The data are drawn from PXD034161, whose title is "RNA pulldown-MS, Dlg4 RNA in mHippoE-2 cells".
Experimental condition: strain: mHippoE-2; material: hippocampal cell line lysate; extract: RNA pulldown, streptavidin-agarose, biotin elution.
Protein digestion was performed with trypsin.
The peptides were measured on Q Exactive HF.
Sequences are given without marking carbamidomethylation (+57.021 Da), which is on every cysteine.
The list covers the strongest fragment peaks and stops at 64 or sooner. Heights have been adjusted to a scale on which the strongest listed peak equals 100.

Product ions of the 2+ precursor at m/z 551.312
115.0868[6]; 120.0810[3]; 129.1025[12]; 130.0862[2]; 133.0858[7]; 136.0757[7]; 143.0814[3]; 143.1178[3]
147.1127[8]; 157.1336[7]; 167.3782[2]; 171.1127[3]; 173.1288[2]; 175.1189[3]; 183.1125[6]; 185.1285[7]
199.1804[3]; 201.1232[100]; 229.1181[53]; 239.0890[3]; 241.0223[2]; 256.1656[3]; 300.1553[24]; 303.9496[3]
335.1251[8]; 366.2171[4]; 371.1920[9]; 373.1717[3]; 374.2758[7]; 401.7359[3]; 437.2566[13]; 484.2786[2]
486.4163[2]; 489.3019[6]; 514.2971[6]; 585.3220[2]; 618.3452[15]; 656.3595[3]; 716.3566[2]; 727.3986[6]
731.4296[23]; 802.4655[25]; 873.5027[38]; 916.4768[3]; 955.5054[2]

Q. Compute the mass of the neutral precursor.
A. 1100.609 Da, from (m/z − 1.00728) × 2.

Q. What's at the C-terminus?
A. Lysine, K.

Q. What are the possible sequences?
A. DLAALEDKVK, almost certain

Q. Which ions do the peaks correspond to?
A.
- y1, 147.1127
- y3, 374.2758
- y4, 489.3019
- y5, 618.3452
- y6, 731.4296
- y6++, 366.2171
- y7, 802.4655
- y7++, 401.7359
- y8, 873.5027
- y8++, 437.2566
- b2, 229.1181
- b3, 300.1553
- b4, 371.1920
- b5, 484.2786
- b9, 955.5054
- y1-H2O, 129.1025
- y1-NH3, 130.0862
- a2, 201.1232
- internal-AA-CO, 115.0868
- internal-AA, 143.0814
- internal-LA-CO, 157.1336
- internal-LA, 185.1285
- internal-LAA, 256.1656
- internal-EDK, 373.1717